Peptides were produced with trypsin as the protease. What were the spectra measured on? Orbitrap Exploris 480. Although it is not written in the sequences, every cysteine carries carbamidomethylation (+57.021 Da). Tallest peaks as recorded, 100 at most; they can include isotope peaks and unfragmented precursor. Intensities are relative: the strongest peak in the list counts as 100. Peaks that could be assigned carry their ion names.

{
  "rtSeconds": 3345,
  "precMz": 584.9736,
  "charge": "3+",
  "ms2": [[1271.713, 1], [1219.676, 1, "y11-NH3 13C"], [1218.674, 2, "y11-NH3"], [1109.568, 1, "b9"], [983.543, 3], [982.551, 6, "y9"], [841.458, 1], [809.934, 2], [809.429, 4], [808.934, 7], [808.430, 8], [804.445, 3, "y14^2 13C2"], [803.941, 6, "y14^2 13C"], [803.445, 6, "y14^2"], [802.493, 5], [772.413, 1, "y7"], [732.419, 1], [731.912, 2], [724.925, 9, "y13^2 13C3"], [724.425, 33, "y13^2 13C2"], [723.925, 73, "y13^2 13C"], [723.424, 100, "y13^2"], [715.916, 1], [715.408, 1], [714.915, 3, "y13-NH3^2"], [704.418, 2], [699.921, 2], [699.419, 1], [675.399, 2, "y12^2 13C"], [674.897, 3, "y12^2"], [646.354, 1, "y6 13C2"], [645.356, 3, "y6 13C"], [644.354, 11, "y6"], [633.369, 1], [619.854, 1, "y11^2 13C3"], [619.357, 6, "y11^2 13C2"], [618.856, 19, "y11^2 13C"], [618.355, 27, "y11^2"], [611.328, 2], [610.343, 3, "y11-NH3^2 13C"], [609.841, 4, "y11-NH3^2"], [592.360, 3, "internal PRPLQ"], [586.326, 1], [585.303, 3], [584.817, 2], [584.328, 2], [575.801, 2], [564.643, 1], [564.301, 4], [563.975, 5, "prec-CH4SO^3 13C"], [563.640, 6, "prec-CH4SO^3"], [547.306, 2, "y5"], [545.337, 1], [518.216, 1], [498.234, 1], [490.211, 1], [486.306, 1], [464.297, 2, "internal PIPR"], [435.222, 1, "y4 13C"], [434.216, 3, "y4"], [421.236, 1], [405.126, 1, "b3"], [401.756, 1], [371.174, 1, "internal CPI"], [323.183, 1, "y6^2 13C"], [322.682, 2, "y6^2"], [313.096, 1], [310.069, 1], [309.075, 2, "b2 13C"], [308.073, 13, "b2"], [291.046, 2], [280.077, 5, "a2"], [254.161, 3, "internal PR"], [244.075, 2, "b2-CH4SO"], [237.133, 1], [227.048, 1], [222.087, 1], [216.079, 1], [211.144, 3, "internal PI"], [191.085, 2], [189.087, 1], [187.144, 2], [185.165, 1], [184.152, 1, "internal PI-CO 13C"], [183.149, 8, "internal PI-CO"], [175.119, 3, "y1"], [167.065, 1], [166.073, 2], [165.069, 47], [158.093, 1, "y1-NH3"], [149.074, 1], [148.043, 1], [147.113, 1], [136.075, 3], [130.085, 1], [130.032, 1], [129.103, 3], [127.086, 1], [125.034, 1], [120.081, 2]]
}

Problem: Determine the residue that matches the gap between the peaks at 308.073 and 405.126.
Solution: Gap: 97.053 | Match: proline (P) | Residue mass: 97.053

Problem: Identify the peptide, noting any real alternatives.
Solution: M[Oxidation]CPIPRPLQPLAMGR
Chance of being right: 0.99